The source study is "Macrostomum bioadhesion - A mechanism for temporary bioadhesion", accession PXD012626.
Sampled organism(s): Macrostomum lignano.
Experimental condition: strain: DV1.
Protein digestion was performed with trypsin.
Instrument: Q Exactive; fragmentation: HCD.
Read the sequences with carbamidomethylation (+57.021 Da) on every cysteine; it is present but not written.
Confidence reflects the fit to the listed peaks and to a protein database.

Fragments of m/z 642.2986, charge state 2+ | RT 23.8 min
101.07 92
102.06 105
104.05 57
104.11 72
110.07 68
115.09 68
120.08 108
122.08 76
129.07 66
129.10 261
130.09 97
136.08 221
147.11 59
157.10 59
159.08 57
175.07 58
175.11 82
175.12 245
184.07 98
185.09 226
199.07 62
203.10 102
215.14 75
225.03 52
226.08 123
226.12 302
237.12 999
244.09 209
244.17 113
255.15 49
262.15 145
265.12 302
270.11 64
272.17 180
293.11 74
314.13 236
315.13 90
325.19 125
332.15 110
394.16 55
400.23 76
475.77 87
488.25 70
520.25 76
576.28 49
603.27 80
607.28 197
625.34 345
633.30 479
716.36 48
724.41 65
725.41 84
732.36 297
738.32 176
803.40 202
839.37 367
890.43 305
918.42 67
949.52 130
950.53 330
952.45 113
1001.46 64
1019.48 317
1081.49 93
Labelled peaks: [(102.06, "immonium E"), (104.05, "immonium M"), (175.11, "a2"), (175.12, "y1"), (185.09, "b2-H2O"), (203.10, "b2"), (262.15, "y2"), (314.13, "b3-H2O"), (332.15, "b3"), (520.25, "y6"), (607.28, "y7"), (633.30, "p-H2O 2+"), (738.32, "y8"), (839.37, "y9"), (952.45, "y10"), (1081.49, "y11")]
Proposed sequence: TTEITMSSGGGSR
Conf.: very high, 99%
Mods: none; Chemical formula: C49H86N16O22S; Calculated monoisotopic mass: 1282.5823 Da; Error: +0.2 ppm; Measured neutral mass: 1282.583 Da
Likely interfering peptide: MSM[Oxidation]DSIDSEPR [z=2] - y2 272.17, y4 488.25, y5 603.27, y6 716.36, y8 918.42